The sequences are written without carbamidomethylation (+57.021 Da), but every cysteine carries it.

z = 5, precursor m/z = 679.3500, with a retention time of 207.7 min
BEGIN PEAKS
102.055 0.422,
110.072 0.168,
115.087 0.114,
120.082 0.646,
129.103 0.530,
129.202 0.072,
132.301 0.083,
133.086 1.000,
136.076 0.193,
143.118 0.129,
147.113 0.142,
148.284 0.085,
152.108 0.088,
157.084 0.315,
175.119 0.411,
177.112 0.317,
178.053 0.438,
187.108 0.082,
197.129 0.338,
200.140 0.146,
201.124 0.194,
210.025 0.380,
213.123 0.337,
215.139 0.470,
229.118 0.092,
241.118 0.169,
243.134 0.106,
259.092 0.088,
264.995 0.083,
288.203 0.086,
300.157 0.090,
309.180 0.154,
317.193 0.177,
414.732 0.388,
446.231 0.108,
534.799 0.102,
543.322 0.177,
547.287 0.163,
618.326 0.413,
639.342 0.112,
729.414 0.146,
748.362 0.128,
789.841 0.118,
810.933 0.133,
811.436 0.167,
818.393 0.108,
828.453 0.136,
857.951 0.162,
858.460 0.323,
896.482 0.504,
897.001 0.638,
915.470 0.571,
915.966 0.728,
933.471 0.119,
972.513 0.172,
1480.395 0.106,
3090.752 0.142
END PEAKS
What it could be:
#1 LQ[Deamidated]LEETDHQKNLLDEELQRLKAEATEAAR - about even, 45%
#2 LQLEETDHQKNLLDEELQ[Deamidated]RLKAEATEAAR - about even, 40%
#3 none of these - less likely, 15%
Same sequence; the site is what is uncertain.
Protein match: Plectin (PLEC, Q15149); Protein's organism: Homo sapiens
Interpreted peaks for the leading candidate:
* 175.12 = y1
* 317.19 = y3
* 446.23 = y4
* 547.29 = y5
* 618.33 = y6
* 818.39 = y8
* 857.95 = y15²⁺
* 915.47 = y16²⁺
* 243.13 = b2
* 215.14 = a2
* 102.06 = imm(E)
* 110.07 = imm(H)
* 858.46 = y15²⁺+i
* 915.97 = y16²⁺+i

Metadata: The specimen is from Homo sapiens. Recorded for this sample: material: peripheral blood mononuclear cells; treatment: untreated control; extract: nuclear proteins; method: Q Exactive LC-MS/MS. The peptides result from digestion with trypsin. Peptide fragmentation: HCD.